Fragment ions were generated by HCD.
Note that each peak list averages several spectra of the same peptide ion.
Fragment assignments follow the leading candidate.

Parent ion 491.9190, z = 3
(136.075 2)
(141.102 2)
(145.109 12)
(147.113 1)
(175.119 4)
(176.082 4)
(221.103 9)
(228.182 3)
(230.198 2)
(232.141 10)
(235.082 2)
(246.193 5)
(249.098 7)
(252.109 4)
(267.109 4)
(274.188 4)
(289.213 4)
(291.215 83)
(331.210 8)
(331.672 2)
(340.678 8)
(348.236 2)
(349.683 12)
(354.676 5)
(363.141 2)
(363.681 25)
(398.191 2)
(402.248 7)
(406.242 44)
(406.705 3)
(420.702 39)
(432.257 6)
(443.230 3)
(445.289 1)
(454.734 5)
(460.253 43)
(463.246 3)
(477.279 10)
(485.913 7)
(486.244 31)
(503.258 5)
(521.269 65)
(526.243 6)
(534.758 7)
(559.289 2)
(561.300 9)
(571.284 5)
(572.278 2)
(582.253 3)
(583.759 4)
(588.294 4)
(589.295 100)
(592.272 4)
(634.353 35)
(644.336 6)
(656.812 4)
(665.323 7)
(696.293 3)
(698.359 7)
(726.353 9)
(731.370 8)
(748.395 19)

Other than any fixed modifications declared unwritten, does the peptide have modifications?
Yes. Present: an iTRAQ 4-plex tag on the N-terminus and an iTRAQ 4-plex tag on K10.

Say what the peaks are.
[(145.109, "tag ion"), (232.141, "b1"), (249.098, "int. EH-H2O"), (252.109, "int. HN"), (267.109, "int. EH"), (274.188, "y1-NH3"), (291.215, "y1"), (331.210, "b2"), (354.676, "b5-H2O^2+"), (363.681, "b5^2+"), (406.242, "y2"), (420.702, "b6^2+"), (432.257, "a3"), (443.230, "y6^2+"), (460.253, "b3"), (485.913, "prec-H2O^3+"), (486.244, "prec-NH3^3+"), (503.258, "y3-H2O"), (521.269, "y3"), (526.243, "b8-NH3^2+"), (534.758, "b8^2+"), (561.300, "a4"), (571.284, "b4-H2O"), (572.278, "y8^2+"), (583.759, "b9-NH3^2+"), (589.295, "b4"), (592.272, "b9^2+"), (634.353, "y4"), (698.359, "a5"), (726.353, "b5"), (731.370, "y5-NH3"), (748.395, "y5")]

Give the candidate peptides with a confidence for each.
(itraq4)-SVEEHNIDDK(itraq4)
Reliability: 99%
Next best: -

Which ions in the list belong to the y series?
y1, y2, y3, y4, y5, y6 and y8.

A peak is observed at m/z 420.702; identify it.
Peak at m/z 420.702, assigned b6^2+: the first 6 residues (SVEEHN), charge 2+.